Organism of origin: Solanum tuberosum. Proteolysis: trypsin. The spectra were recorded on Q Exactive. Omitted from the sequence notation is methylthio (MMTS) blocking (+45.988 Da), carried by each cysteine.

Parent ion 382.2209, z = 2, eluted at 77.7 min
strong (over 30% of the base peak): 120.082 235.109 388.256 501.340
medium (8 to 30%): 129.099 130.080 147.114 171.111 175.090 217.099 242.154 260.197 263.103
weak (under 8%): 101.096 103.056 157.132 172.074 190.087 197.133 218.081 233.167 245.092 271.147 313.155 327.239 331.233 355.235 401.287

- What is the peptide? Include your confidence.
  1. DFLGALK, almost certain

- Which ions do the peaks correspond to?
  147.114 → y1 +K
260.197 → y2 +L
331.233 → y3 +A
388.256 → y4 +G
501.340 → y5 +L
263.103 → b2 +DF
245.092 → b2-H2O
235.109 → a2
171.111 → int(LG)
355.235 → int(LGAL)
120.082 → immonium F

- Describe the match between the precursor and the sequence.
  The theoretical value, m/z 382.2211, yields a relative error of -0.4 ppm.

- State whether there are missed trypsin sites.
  Missed sites: 0.

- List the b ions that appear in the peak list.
  b2.